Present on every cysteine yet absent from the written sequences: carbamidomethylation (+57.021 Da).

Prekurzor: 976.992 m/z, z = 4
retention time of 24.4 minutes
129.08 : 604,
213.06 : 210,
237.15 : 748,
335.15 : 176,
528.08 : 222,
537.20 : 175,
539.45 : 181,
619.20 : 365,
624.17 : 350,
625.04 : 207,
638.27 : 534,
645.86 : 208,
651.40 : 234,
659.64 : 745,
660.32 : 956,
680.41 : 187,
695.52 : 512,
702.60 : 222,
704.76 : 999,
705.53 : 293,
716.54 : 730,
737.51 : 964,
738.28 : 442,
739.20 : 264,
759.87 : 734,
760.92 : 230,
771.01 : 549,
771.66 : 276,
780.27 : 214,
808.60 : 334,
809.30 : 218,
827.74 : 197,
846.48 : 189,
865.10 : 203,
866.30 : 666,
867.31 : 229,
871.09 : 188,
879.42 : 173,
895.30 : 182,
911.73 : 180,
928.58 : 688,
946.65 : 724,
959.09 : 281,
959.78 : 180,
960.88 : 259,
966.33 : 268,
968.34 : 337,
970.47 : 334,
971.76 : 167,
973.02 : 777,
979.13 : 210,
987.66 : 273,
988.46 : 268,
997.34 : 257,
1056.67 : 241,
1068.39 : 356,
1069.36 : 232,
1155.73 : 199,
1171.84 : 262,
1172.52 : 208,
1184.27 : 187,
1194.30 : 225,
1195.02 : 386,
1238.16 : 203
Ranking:
  TYKTERPVNSAAISPIMDHVVLGGGQDAMEVTTTSTK [firm]
PTMs: none
Elemental formula: C166H274N46O58S2
Matched intensity: 51%
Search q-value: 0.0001
Taxon: Drosophila melanogaster
Neutral mass: 3903.939 Da
Order taken from the database: T1-K3, T4-A11, A12-I13, P15-I16, M17-D18, L22-G23, G25-D27, S35-K37
Ions assigned: y1-H2O at 129.08; a2 at 237.15; y3 at 335.15; y5 at 537.20; b11^2 at 624.17; y6 at 638.27; b19^3 at 704.76; b13^2 at 716.54; y7 at 737.51; b14^2 at 759.87; b21^3 at 771.01; b15^2 or b22^3 at 808.60; b23^3 at 827.74; b24^3 at 846.48; b16^2 at 865.10; y8 at 866.30; y8 iso1 at 867.31; b27^3 at 946.65; y19^2 at 966.33; b28^3 at 970.47; b18-H2O^2 at 979.13; y9 at 997.34; b19^2 at 1056.67; y10 at 1068.39; y10 iso1 at 1069.36; b21^2 at 1155.73; y34^3 at 1171.84; y23^2 at 1194.30

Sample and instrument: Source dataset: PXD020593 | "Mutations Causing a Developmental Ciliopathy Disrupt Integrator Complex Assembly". Species listed for the study: Drosophila melanogaster and Homo sapiens. The sample was digested using trypsin. Spectra were acquired on Orbitrap Fusion. Fragment tolerance: 0.5 m/z.